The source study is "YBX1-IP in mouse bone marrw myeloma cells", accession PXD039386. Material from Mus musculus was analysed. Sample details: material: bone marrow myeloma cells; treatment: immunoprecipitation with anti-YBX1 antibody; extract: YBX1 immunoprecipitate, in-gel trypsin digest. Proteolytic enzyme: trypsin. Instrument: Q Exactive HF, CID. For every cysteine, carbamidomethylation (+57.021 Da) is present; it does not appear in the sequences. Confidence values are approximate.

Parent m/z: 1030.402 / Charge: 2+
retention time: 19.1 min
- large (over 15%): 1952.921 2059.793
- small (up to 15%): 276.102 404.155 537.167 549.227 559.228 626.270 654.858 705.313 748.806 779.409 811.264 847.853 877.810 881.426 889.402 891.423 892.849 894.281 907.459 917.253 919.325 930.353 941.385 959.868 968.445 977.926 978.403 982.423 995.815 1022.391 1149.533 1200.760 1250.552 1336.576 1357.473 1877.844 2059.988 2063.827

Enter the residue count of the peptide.
16 residues.

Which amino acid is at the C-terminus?
C (cysteine).

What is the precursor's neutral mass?
Neutral mass: 2058.789 Da; formula: (m/z − 1.00728) × 2.

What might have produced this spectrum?
TTCWRPSCVTSCCQPC - secure

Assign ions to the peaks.
- 276.102: y2
- 404.155: y3
- 705.313: b5
- 748.806: b12^2+
- 811.264: y6
- 889.402: b7
- 892.849: b14^2+
- 894.281: y7-H2O
- 941.385: b15^2+
- 1336.576: b11
- 2059.793: prec